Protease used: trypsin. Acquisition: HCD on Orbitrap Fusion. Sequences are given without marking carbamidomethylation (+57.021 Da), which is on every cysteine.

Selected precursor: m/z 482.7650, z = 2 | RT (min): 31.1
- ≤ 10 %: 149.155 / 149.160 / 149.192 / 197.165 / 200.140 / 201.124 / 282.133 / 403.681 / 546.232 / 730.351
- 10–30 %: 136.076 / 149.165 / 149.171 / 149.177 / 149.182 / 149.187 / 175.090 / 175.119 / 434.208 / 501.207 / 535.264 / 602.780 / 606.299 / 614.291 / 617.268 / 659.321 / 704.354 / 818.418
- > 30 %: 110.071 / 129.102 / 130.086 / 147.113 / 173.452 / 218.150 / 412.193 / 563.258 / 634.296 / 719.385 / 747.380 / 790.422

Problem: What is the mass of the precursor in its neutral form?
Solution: With 1.00728 as the proton mass, (m/z − 1.00728) × 2 = 963.515 Da.

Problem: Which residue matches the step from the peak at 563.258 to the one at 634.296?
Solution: Subtraction gives 71.038, which matches the residue mass of alanine (A) (71.037).

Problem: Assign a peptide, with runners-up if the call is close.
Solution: {"RYNEALAK": "almost certain, 99%"}

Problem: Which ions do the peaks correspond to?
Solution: y1-H2O+ (129.102), b5+ (634.296), b4+ (563.258), y1+ (147.113), b6+ (747.380), y1-NH3+ (130.086), a6+ (719.385), y2+ (218.150), a7+ (790.422), b7+ (818.418), a4+ (535.264), Y immonium (136.076), a5+ (606.299), b5-NH3+ (617.268), b4++ (282.133), y2-NH3+ (201.124), y2-H2O+ (200.140), b6-NH3+ (730.351), b4-NH3+ (546.232)